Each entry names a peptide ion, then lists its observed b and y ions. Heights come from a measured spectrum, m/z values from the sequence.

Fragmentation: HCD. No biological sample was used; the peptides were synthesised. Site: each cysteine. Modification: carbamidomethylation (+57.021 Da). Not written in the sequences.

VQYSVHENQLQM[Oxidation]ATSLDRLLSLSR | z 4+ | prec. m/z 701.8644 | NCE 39
(175.119) 62 y1+
(228.134) 100 b2+
(262.151) 11 y2+
(282.184) 1 y7+++
(375.235) 8 y3+
(391.198) 7 b3+
(422.772) 87 y7++
(462.267) 25 y4+
(478.230) 2 b4+
(479.225) 3 b8++
(480.285) 4 y8++
(536.827) 9 y9++
(543.254) 5 b9++
(575.351) 18 y5+
(580.343) 37 y10++
(630.867) 45 y11++
(666.386) 69 y12++
(688.435) 26 y6+
(714.357) 6 b6+
(739.903) 21 y13++
(743.387) 11 y19+++
(803.933) 12 y14++
(805.420) 3 y21+++
(843.400) 5 b7+
(844.536) 14 y7+
(860.475) 6 y15++
(924.504) 5 y16++
(957.442) 8 b8+
(981.525) 10 y17++
(1046.047) 9 y18++
(1085.501) 12 b9+
(1114.576) 3 y19++
(1198.585) 3 b10+

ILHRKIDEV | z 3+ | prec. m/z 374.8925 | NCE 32
(118.086) 97 y1+
(227.175) 28 b2+
(247.129) 6 y2+
(324.719) 27 b5++
(362.156) 5 y3+
(364.234) 13 b3+
(381.261) 20 b6++
(438.774) 38 b7++
(448.751) 100 y7++
(503.296) 19 b8++
(505.293) 88 y8++
(520.335) 11 b4+
(603.335) 7 y5+
(648.430) 47 b5+
(759.436) 31 y6+
(896.495) 21 y7+

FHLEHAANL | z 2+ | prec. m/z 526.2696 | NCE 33
(132.102) 15 y1+
(246.145) 26 y2+
(285.135) 100 b2+
(332.664) 69 b5++
(368.182) 59 b6++
(398.219) 21 b3+
(403.701) 32 b7++
(452.735) 18 y8++
(460.722) 28 b8++
(525.278) 9 y5+
(527.261) 19 b4+
(654.321) 8 y6+
(664.320) 32 b5+
(735.357) 22 b6+
(767.405) 19 y7+
(806.394) 23 b7+
(920.437) 10 b8+

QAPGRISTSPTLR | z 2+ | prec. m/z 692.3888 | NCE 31
(175.119) 100 y1+
(200.103) 16 b2+
(288.203) 10 y2+
(573.336) 13 y5+
(592.841) 46 y11++
(628.359) 20 y12++
(761.415) 29 y7+
(874.499) 28 y8+
(898.474) 20 b9+
(1096.575) 10 b11+
(1209.659) 34 b12+

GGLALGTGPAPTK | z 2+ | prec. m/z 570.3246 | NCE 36
(115.050) 1 b2+
(147.113) 10 y1+
(228.134) 81 b3+
(248.160) 10 y2+
(299.171) 43 b4+
(345.213) 88 y3+
(412.255) 3 b5+
(416.250) 5 y4+
(469.277) 3 b6+
(513.303) 17 y5+
(570.325) 37 y6+
(627.346) 1 b8+
(671.372) 21 y7+
(728.394) 100 y8+
(841.478) 47 y9+
(912.515) 22 y10+

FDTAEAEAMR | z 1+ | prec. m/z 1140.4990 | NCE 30
(175.119) 27 y1+
(377.197) 19 y3+
(506.239) 6 y4+
(564.230) 10 b5+
(577.276) 26 y5+
(635.267) 6 b6+
(764.310) 7 b7+
(777.356) 5 y7+
(835.347) 7 b8+
(878.404) 100 y8+

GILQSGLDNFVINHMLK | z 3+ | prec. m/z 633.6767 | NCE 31
(147.113) 24 y1+
(171.113) 56 b2+
(260.197) 18 y2+
(284.197) 32 b3+
(378.215) 3 y6++
(391.237) 13 y3+
(528.296) 23 y4+
(558.305) 8 y9++
(615.819) 25 y10++
(642.339) 39 y5+
(672.361) 13 y11++
(700.871) 28 y12++
(744.387) 100 y13++
(755.423) 72 y6+
(808.417) 30 y14++
(854.492) 62 y7+
(864.959) 29 y15++
(1001.560) 24 y8+
(1115.603) 18 y9+
(1230.630) 25 y10+
(1400.735) 3 y12+
(1487.767) 9 y13+

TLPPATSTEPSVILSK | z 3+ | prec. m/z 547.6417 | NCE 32
(147.113) 22 y1+
(215.139) 56 b2+
(234.145) 26 y2+
(347.229) 31 y3+
(372.237) 77 y7++
(460.313) 22 y4+
(559.381) 18 y5+
(646.413) 26 y6+
(713.893) 21 y14++
(743.466) 100 y7+

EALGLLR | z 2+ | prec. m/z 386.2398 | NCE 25
(175.119) 8 y1+
(201.087) 11 b2+
(229.658) 1 y4++
(286.200) 19 y5++
(288.203) 29 y2+
(314.171) 1 b3+
(321.719) 1 y6++
(371.193) 1 b4+
(401.287) 16 y3+
(458.309) 100 y4+
(484.277) 1 b5+
(571.393) 26 y5+
(642.430) 3 y6+

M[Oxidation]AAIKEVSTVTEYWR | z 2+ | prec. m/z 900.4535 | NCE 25
(175.119) 23 y1+
(219.080) 43 b2+
(290.117) 72 b3+
(361.198) 12 y2+
(403.201) 41 b4+
(524.262) 28 y3+
(653.304) 10 y4+
(660.339) 32 b6+
(699.357) 17 y11++
(754.352) 27 y5+
(755.899) 12 y12++
(759.407) 32 b7+
(791.417) 26 y13++
(853.420) 16 y6+
(954.468) 20 y7+
(1041.500) 77 y8+
(1140.568) 51 y9+
(1147.603) 8 b11+
(1269.611) 100 y10+
(1397.706) 73 y11+
(1510.790) 22 y12+